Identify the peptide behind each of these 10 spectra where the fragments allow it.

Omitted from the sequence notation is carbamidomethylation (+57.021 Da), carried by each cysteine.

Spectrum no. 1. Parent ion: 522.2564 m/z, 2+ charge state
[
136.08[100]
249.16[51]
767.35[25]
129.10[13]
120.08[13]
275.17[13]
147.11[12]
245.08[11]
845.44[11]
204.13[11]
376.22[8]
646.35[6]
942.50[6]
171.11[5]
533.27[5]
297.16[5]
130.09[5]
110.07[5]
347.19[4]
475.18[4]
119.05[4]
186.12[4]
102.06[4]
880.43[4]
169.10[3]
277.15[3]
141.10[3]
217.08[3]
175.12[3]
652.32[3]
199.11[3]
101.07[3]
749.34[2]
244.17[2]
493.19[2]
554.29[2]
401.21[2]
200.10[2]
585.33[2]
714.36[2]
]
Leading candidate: YIDEFTAGK
Reliability: 98%
Other possibilities: none close
Intensity explained: 78%
Bonds covered: 7 of 8
Annotation:
102.06  imm. E
120.08  imm. F
129.10  y1-18
130.09  y1-17
136.08  imm. Y
147.11  y1
186.12  y2-18
204.13  y2
217.08  internal DE-28
245.08  internal DE
249.16  a2
275.17  y3
277.15  b2
376.22  y4
493.19  internal DEFT
652.32  y6
749.34  y7-18
767.35  y7
880.43  y8

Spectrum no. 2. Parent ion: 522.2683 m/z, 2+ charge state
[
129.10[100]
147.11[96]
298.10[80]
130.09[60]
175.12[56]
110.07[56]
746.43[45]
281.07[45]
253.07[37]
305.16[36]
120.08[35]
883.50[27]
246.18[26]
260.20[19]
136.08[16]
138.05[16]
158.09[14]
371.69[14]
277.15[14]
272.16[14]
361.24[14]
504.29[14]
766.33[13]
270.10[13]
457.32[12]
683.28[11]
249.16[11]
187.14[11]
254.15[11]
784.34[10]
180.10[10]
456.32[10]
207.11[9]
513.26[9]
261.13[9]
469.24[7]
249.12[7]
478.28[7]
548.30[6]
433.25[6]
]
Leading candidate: CHSQGLTIK
Reliability: 90%
Other possibilities: none close
Intensity explained: 58%
Bonds covered: 5 of 8
Annotation:
110.07  imm. H
129.10  y1-18
130.09  y1-17
147.11  y1
254.15  internal GLT-18
260.20  y2
270.10  a2
272.16  internal GLT
298.10  b2
361.24  y3
433.25  y8-18(2+)
456.32  y4-18
513.26  prec-18(2+)
746.43  y7
766.33  b7-18
784.34  b7
883.50  y8

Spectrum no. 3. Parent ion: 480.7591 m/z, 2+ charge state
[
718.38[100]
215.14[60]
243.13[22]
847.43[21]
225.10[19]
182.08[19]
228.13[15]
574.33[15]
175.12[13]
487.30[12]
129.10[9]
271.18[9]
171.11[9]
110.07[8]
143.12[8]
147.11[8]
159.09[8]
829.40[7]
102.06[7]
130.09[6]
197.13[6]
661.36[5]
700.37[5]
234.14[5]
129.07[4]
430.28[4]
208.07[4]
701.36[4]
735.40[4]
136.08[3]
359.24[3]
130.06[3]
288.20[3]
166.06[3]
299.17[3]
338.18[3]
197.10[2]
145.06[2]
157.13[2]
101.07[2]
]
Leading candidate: LEGSSGAALR
Reliability: 99%
Other possibilities: none close
Intensity explained: 66%
Bonds covered: 9 of 9
Annotation:
101.07  internal GA-28
102.06  imm. E
129.07  internal GA
145.06  internal GS
175.12  y1
215.14  a2
243.13  b2
271.18  y2-17
288.20  y2
359.24  y3
430.28  y4
487.30  y5
574.33  y6
661.36  y7
700.37  y8-18
701.36  y8-17
718.38  y8
847.43  y9

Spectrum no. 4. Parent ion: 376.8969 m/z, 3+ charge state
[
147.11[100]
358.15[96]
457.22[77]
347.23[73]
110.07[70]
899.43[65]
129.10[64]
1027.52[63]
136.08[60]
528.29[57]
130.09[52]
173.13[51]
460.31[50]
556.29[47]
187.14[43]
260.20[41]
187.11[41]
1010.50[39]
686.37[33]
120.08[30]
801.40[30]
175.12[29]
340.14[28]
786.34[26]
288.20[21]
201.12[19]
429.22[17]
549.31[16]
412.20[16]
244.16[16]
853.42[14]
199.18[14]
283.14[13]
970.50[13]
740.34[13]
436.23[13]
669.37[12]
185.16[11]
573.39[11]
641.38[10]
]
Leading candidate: GYHVVIISLK
Reliability: 99%
Other possibilities: none close
Intensity explained: 63%
Bonds covered: 7 of 9
Annotation:
110.07  imm. H
129.10  y1-18
130.09  y1-17
136.08  imm. Y
147.11  y1
173.13  internal IS-28
201.12  internal IS
260.20  y2
340.14  b3-18
347.23  y3
358.15  b3
429.22  a4
457.22  b4
460.31  y4
528.29  a5
556.29  b5
573.39  y5
641.38  a6
669.37  b6

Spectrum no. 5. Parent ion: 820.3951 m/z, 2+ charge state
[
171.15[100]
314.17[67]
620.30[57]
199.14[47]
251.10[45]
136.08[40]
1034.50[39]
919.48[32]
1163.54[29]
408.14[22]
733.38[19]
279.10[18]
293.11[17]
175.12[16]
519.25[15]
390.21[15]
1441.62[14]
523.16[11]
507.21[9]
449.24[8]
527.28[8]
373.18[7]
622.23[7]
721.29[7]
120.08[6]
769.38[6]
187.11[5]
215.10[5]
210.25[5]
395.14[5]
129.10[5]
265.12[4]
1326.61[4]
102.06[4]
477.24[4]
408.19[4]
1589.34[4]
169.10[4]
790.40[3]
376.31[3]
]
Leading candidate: unidentified

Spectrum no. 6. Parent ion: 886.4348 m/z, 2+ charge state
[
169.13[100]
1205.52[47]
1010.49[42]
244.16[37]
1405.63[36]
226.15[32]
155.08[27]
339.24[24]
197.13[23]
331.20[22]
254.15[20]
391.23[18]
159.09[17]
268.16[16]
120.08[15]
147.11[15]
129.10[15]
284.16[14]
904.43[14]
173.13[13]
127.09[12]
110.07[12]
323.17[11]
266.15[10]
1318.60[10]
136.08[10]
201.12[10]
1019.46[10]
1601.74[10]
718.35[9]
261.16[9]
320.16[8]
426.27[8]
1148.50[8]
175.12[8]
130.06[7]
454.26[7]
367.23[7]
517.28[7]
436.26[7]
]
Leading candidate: unknown

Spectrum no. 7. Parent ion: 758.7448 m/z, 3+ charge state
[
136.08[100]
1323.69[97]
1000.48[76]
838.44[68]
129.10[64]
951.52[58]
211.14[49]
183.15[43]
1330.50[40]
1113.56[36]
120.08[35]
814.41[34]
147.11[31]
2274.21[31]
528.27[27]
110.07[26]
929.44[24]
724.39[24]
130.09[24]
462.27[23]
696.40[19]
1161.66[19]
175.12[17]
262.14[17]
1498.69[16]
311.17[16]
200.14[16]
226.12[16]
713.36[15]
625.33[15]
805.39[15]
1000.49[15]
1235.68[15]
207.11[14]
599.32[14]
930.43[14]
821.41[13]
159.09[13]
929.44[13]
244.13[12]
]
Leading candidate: KGTRVGVNGIGGIGHM[Oxidation]VIM[Oxidation]FAK
Reliability: 60%
Other possibilities: none close
Annotation:
110.07  imm. H
120.08  imm. F
129.10  y1-18
130.09  y1-17
147.11  y1
200.14  y2-18
625.33  y5
724.39  y6
838.44  y16(2+)
2274.21  prec

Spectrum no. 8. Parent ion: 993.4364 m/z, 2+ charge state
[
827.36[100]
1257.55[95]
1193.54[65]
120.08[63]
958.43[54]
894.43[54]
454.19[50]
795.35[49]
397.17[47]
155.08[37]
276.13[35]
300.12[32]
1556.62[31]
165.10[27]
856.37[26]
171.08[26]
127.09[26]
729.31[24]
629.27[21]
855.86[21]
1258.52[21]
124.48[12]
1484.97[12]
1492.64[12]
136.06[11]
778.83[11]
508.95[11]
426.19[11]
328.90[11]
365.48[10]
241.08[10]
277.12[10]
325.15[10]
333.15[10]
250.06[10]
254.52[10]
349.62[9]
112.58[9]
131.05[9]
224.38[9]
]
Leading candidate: unknown

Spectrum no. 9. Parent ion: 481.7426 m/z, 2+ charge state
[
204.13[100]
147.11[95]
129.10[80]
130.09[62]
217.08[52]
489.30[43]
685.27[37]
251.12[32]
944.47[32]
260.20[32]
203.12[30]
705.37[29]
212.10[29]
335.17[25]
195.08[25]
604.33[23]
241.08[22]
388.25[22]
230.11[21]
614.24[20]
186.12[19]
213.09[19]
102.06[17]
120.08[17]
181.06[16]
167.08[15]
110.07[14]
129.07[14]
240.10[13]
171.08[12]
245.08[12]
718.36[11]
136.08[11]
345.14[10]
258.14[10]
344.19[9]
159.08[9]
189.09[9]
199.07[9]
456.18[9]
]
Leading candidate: QETDTGAIK
Reliability: 99%
Other possibilities: none close
Intensity explained: 60%
Bonds covered: 6 of 8
Annotation:
102.06  imm. E
129.07  internal GA
129.10  y1-18
130.09  y1-17
147.11  y1
159.08  internal TG
189.09  internal TD-28
199.07  internal TD-18
217.08  internal TD
230.11  a2
240.10  b2-18
241.08  b2-17
260.20  y2
344.19  y7-18(2+)
345.14  internal DTGA
388.25  y4
456.18  b4-18
489.30  y5
604.33  y6
614.24  b6-18
685.27  b7-18
705.37  y7

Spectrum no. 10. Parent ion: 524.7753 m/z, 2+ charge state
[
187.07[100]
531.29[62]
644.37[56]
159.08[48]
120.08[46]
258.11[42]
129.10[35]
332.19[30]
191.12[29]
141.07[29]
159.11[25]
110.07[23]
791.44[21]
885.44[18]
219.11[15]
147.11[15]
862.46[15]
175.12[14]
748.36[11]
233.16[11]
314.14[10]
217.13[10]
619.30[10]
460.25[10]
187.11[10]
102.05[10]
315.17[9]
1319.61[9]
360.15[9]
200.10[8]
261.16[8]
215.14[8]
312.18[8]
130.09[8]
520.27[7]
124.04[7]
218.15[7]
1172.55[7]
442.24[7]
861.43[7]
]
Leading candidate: GEAFLAQNAK
Reliability: 99%
Other possibilities: none close
Intensity explained: 72%
Bonds covered: 8 of 9
Annotation:
102.05  imm. E
120.08  imm. F
129.10  y1-18
130.09  y1-17
147.11  y1
159.08  a2
187.07  b2
191.12  internal AF-28
200.10  internal AQ
218.15  y2
219.11  internal AF
233.16  internal FL-28
258.11  b3
261.16  internal FL
314.14  internal AQN
315.17  y3-17
332.19  y3
442.24  y4-18
460.25  y4
531.29  y5
644.37  y6
791.44  y7

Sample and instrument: Digestion: trypsin. Instrument used: Q Exactive. Multiply charged fragments may be listed at their singly charged m/z, since the data were charge-deconvoluted.